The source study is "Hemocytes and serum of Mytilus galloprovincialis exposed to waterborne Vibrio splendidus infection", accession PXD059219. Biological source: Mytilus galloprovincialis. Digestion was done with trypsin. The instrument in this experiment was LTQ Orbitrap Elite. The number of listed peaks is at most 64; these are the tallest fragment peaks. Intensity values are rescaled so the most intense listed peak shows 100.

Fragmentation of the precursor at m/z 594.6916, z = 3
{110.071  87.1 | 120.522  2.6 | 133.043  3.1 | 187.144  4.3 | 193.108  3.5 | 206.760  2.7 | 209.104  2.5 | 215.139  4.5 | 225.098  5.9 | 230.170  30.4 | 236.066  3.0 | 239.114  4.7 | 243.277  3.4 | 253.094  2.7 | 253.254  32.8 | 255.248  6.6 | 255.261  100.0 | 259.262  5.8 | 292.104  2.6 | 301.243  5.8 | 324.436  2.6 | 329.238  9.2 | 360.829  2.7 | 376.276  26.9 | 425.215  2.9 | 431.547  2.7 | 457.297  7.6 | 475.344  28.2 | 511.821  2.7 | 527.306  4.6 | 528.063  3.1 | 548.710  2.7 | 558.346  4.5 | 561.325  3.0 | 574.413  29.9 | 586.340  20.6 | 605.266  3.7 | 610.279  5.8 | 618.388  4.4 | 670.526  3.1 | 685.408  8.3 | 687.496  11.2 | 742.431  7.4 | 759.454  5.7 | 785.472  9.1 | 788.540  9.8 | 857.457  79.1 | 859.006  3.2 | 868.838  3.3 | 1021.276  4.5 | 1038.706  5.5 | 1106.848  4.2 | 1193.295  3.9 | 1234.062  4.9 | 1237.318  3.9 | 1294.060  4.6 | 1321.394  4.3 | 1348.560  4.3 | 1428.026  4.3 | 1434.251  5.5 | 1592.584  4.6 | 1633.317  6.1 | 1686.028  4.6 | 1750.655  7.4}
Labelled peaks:
mz,ion
376.276,y1
475.344,y2
574.413,y3
687.496,y4
788.540,y5
329.238,b1
457.297,b2
586.340,b3
685.408,b4
742.431,b5
857.457,b6
301.243,a1
558.346,a3
187.144,int. TL-CO
215.139,int. TL
225.098,int. DH-CO
239.114,int. HT
253.094,int. DH
110.071,imm H
230.170,tag ion
Interpretation: [TMT6plex]-VQEVGDHTLVVK[TMT6plex] - 0.99
Modified residues: a TMT 6/10/11-plex tag on the N-terminus and a TMT 6/10/11-plex tag on K12
Molecular formula: C74[13C]8H138N18[15N]2O23
Bond coverage: 11 of 11
Neutral mass: 1781.053 Da
Order taken from the database: none